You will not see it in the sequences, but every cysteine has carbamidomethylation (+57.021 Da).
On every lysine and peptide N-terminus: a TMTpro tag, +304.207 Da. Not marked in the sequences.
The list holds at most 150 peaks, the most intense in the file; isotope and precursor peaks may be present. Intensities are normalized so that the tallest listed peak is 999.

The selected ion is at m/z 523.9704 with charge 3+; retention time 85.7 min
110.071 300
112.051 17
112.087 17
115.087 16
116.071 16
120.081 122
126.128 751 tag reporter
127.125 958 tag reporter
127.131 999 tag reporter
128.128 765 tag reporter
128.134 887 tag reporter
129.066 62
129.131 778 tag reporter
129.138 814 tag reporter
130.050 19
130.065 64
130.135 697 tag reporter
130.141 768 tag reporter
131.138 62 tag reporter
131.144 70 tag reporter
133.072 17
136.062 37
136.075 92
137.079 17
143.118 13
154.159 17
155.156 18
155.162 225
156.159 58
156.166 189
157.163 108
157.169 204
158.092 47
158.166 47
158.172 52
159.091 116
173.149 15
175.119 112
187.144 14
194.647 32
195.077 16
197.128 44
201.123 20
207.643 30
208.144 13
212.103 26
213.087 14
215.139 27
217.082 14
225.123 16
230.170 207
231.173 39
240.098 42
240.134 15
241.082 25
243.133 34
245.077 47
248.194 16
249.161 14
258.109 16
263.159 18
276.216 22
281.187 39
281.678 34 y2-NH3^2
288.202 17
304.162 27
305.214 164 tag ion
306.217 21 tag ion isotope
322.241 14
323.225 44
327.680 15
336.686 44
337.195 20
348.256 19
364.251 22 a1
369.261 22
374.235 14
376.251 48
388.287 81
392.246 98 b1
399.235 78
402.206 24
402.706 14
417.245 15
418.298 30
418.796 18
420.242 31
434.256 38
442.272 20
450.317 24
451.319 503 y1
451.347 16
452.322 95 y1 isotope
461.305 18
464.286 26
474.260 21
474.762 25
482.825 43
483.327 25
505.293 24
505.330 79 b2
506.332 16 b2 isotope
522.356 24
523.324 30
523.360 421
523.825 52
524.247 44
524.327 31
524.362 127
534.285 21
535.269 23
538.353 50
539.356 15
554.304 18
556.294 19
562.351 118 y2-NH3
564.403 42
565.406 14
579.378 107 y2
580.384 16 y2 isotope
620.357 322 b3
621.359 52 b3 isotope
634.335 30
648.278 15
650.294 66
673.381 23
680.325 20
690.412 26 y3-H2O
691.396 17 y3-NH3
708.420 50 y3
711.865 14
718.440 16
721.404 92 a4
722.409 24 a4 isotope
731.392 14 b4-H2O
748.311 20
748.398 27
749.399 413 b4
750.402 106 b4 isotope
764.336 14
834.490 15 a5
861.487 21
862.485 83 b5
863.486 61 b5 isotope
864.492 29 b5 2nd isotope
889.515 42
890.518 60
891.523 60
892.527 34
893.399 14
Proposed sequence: SLDELEQK
Match confidence: 99%
Theoretical neutral mass: 1568.8907 Da | Error: -0.8 ppm | Cleavages seen: 7 of 7 | Protein match: TELO2-interacting protein 1 homolog (TTI1, O43156) | Taxon: Homo sapiens | Precursor neutral mass: 1568.889 Da

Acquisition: The sample was obtained from Homo sapiens. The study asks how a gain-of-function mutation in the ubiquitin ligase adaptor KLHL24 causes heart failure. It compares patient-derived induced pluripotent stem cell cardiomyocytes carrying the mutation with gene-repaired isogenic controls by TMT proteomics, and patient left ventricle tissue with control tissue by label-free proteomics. The enzyme used for digestion was trypsin. Setup: Orbitrap Exploris 480, HCD.